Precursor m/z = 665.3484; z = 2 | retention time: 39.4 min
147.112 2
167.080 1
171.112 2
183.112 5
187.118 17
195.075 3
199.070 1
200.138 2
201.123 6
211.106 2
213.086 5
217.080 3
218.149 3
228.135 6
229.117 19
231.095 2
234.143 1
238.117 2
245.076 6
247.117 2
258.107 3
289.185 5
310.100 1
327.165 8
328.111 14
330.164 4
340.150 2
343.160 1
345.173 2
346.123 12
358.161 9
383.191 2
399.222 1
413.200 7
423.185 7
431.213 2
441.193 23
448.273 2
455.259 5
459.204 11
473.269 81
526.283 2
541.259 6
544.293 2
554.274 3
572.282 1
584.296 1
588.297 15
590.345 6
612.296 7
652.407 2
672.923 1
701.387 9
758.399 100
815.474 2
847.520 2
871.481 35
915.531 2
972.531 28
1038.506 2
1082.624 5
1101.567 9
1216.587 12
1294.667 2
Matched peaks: 147.11 y1 | 171.11 int(IG) | 200.14 y2-H2O | 201.12 a2 | 211.11 b2-H2O | 213.09 int(DP) | 217.08 int(N(deam)E-CO) | 218.15 y2 | 229.12 b2 | 231.10 int(ET) | 245.08 int(N(deam)E) | 289.19 y3 | 327.17 int(PSAA) | 328.11 int(N(deam)ET-H2O) | 330.16 a3 | 340.15 b3-H2O | 346.12 int(N(deam)ET) | 358.16 b3 | 383.19 int(GLDP) | 399.22 int(IGLD) | 413.20 int(LDPS) | 431.21 a4 | 441.19 b4-H2O | 455.26 y5-H2O | 459.20 b4 | 473.27 y5 | 544.29 a5 | 554.27 b5-H2O | 572.28 b5 | 588.30 y6 | 701.39 y7 | 758.40 y8 | 871.48 y9 | 972.53 y10 | 1101.57 y11 | 1216.59 y12
Rank 1: LN(deam)ETIGLDPSAAK
How sure: almost certain
PTMs: deamidation on N2; Theoretical neutral mass: 1328.6824 Da; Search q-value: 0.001; Protein match: Alpha,alpha-trehalose-phosphate synthase [UDP-forming] 5 (TPS5, O23617); Measured neutral mass: 1328.682 Da; Order taken from the database: P9-S10

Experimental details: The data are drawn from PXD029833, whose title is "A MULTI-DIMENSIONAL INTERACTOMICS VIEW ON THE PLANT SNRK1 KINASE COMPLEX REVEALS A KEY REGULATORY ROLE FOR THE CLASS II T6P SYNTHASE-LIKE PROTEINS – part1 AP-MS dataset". The origin of the sample is Arabidopsis thaliana. Proteins were subjected to digestion with trypsin.